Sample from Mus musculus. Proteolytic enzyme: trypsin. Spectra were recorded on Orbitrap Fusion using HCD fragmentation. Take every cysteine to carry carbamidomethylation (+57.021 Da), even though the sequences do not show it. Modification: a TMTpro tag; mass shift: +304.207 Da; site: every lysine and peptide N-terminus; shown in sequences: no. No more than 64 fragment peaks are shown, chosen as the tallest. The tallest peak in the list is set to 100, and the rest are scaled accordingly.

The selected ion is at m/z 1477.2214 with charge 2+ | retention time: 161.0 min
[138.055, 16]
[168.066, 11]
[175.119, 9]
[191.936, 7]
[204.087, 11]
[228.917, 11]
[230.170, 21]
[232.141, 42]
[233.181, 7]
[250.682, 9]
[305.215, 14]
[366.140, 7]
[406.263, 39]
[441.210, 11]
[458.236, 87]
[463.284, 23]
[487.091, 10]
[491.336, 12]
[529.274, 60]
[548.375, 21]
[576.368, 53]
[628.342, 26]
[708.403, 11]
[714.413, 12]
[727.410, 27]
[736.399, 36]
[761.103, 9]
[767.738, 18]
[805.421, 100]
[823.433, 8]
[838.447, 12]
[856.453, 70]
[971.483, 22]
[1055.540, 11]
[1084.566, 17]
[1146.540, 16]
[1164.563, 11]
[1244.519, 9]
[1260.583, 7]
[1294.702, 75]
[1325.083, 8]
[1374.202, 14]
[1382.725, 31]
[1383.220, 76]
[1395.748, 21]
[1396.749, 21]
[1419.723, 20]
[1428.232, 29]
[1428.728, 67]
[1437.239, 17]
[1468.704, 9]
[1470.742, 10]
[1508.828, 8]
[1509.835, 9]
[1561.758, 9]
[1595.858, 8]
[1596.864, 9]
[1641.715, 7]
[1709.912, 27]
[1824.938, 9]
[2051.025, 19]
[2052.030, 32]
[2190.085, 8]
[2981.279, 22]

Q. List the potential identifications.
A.
- TGLCS[+79.9663]PEDNSLTPLLDEVVAPEGR (0.99)

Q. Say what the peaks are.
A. 805.421 is b5-H3PO4, 458.236 is y4, 1294.702 is y12, 856.453 is y8, 1428.728 is precursor-H3PO4 2+ 13C, 529.274 is y5, 576.368 is b3, 232.141 is y2, 406.263 is b1, 736.399 is b4, 2052.030 is y19 13C, 1428.232 is precursor-H3PO4 2+, 727.410 is y7, 1709.912 is y16, 628.342 is y6, 463.284 is b2, 971.483 is y9, 1396.749 is y13 13C, 1395.748 is y13, 548.375 is a3, 2051.025 is y19, 1084.566 is y10, 1146.540 is b8-H3PO4, 305.215 is cleaved tag, 838.447 is y8-H2O, 441.210 is y4-NH3, 708.403 is a4, 1468.704 is precursor-NH3 2+, 175.119 is y1, 1596.864 is y15 13C, 1561.758 is b12-H3PO4, 1244.519 is b8, 1509.835 is y14 13C, 1824.938 is y17, 1595.858 is y15, 1508.828 is y14, 1641.715 is b12-H2O, 1260.583 is b9-H3PO4